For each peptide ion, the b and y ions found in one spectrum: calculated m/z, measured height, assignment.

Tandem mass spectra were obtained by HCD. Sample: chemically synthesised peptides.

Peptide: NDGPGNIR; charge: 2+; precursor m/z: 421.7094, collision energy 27
175.119	12	y1
230.077	45	b2
278.664	37	y5^2
287.099	6	b3
288.203	11	y2
307.174	11	y6^2
402.246	7	y3
459.267	21	y4
556.320	57	y5
613.342	100	y6
728.369	17	y7

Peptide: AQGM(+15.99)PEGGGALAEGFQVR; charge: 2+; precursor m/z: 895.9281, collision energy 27
175.119	9	y1
200.103	11	b2
257.124	24	b3
274.187	3	y2
402.246	6	y3
404.160	48	b4
549.314	2	y4
606.336	17	y5
630.255	6	b6
687.277	2	b7
694.352	59	y14^2
735.378	11	y6
744.298	2	b8
767.870	6	y15^2
796.380	12	y16^2
806.416	17	y7
860.410	3	y17^2
919.500	13	y8
985.441	4	b11
990.537	4	y9
1047.558	10	y10
1056.478	3	b12
1104.580	9	y11
1161.601	27	y12
1185.521	4	b13
1290.644	5	y13
1387.696	100	y14
1591.753	6	y16

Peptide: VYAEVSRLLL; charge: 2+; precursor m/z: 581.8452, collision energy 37
132.102	3	y1
245.186	3	y2
263.139	31	b2
334.176	7	b3
403.214	1	b7^2
463.219	2	b4
514.371	4	y4
601.403	22	y5
700.472	36	y6
805.420	8	b7
829.514	33	y7
900.551	100	y8
918.504	4	b8
1063.615	17	y9